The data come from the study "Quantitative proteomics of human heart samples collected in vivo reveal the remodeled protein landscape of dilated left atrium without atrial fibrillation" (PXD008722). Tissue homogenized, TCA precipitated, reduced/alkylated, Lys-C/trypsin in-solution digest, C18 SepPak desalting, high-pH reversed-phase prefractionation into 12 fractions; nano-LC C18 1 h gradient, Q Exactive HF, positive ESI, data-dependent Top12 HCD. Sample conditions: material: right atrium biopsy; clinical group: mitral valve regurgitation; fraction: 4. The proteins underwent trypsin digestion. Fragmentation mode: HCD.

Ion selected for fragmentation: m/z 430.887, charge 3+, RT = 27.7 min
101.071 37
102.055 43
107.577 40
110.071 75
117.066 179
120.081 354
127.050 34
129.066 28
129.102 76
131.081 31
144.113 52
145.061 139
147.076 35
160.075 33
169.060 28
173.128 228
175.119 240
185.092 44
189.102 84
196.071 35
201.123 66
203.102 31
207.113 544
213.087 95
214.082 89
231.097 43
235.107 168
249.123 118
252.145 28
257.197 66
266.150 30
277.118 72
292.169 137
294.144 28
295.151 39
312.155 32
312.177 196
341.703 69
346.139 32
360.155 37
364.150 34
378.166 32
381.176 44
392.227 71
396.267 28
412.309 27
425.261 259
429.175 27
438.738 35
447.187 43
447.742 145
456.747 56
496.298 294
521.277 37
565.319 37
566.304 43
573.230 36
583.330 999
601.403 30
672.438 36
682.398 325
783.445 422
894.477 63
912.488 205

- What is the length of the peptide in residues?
  The peptide is 12 residues long.

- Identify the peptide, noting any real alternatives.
  1. GSSFQ(+0.98)TVSALHR (confidence 99%)

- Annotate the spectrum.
  110.071 -> imm H, 117.066 -> a2, 120.081 -> imm F, 127.050 -> b2-H2O, 145.061 -> b2, 173.128 -> TV-CO internal, 175.119 -> y1, 201.123 -> TV internal, 203.102 -> Q(+0.98)T-CO internal, 207.113 -> SF-CO internal, 213.087 -> Q(+0.98)T-H2O internal, 214.082 -> b3-H2O, 231.097 -> Q(+0.98)T internal, 235.107 -> SF internal, 249.123 -> FQ(+0.98)-CO internal, 277.118 -> FQ(+0.98) internal, 292.169 -> y5 2+, 295.151 -> y2-NH3, 312.177 -> y2, 341.703 -> y6 2+, 346.139 -> SFQ(+0.98)-H2O internal, 360.155 -> FQ(+0.98)T-H2O internal, 364.150 -> SFQ(+0.98) internal, 378.166 -> FQ(+0.98)T internal, 392.227 -> y7 2+, 425.261 -> y3, 447.742 -> y8-H2O 2+, 456.747 -> y8 2+, 496.298 -> y4, 521.277 -> y9-H2O 2+, 565.319 -> y5-H2O, 566.304 -> y5-NH3, 583.330 -> y5, 682.398 -> y6, 783.445 -> y7, 894.477 -> y8-H2O, 912.488 -> y8

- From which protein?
  Myosin-6 (MYH6, P13533), residues 643 to 654; it is shared, with other genes numbering 1.

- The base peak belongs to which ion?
  The peak at m/z 583.330 is the ion y5, which here means the last 5 residues (SALHR), charge 1+.